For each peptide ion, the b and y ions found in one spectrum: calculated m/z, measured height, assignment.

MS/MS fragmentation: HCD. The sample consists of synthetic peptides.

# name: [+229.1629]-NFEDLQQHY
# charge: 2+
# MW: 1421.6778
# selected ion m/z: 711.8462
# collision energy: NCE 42
mz,I,Annotation
735.351,1000,b4
848.435,180,b5
620.324,130,b3
976.494,130,b6
319.140,120,y2
344.213,120,b1
491.282,100,b2
1104.552,30,b7

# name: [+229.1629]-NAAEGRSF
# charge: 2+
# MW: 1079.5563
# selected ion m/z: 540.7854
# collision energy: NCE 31
mz,I,Annotation
615.330,1000,b4
466.241,740,y4
414.730,670,b6 2+
486.287,440,b3
253.118,340,y2
344.213,270,b1
737.358,270,y7
672.351,230,b5
458.246,180,b7 2+
166.086,170,y1
666.321,170,y6
595.283,60,y5

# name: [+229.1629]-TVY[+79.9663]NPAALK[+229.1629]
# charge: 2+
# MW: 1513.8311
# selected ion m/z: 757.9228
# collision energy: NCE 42
mz,I,Annotation
376.276,1000,y1
331.218,980,b1
728.487,710,y5
430.286,590,b2
489.360,550,y2
560.397,540,y3
787.359,460,b4
673.316,210,b3
955.449,170,b6
631.434,140,y4
842.530,120,y6
1026.486,120,b7
884.412,60,b5
1085.559,50,y7
1139.570,30,b8

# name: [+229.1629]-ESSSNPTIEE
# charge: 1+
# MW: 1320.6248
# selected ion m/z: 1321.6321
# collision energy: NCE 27
mz,I,Annotation
734.352,1000,b5
1045.536,840,b8
1174.579,690,b9
932.452,400,b7
620.309,170,b4
588.288,100,y5
359.213,90,b1
533.277,80,b3
446.245,70,b2
831.405,60,b6
963.427,30,y9

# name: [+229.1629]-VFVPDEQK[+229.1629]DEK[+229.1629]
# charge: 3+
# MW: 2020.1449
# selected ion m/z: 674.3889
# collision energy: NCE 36
mz,I,Annotation
476.307,1000,b2
329.239,970,b1
575.375,890,b3
723.896,640,y8 2+
505.318,590,y2
617.856,530,y6 2+
376.276,360,y1
787.455,350,b5
620.345,240,y3
553.335,210,y5 2+
1446.784,170,y8
846.964,140,y10 2+
758.924,120,b9 2+
773.430,110,y9 2+
916.498,110,b6
489.305,70,y4 2+
977.603,60,y4
1044.556,40,b7
701.411,30,b8 2+

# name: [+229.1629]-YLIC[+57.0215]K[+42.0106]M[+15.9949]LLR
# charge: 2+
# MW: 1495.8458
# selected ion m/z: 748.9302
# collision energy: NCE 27
mz,I,Annotation
393.234,1000,b1
175.119,810,y1
506.318,740,b2
548.790,620,b6 2+
619.402,550,b3
1104.627,340,y8
991.543,330,y7
878.459,280,y6
1322.741,250,b8
475.273,220,b5 2+
605.332,210,b7 2+
779.432,170,b4
949.538,150,b5
1209.657,140,b7
718.428,130,y5
401.287,90,y3
1096.573,90,b6
288.203,80,y2

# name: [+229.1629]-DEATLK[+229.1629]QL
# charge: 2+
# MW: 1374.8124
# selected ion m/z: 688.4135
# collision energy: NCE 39
mz,I,Annotation
345.197,1000,b1
474.240,650,b2
646.325,600,b4
545.277,430,b3
558.837,370,b6 2+
617.418,350,y3
759.409,300,b5
622.866,180,b7 2+
730.502,120,y4
831.550,100,y5
902.587,100,y6
1031.630,80,y7
260.160,30,y2
416.279,20,y5 2+
132.102,10,y1

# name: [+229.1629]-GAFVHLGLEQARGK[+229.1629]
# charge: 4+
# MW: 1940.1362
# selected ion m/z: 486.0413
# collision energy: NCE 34
mz,I,Annotation
544.325,1000,y8 2+
600.867,740,y9 2+
604.366,540,b4
371.216,310,b5 2+
505.297,310,b3
446.600,140,y10 3+
669.396,130,y10 2+
358.229,60,b2
394.751,60,y5 2+
515.814,60,y7 2+
433.297,50,y2
456.269,40,b7 2+
459.272,40,y6 2+
427.758,30,b6 2+
741.424,30,b5
120.081,20,imm(F)
376.276,10,y1
512.811,10,b8 2+
718.930,10,y11 2+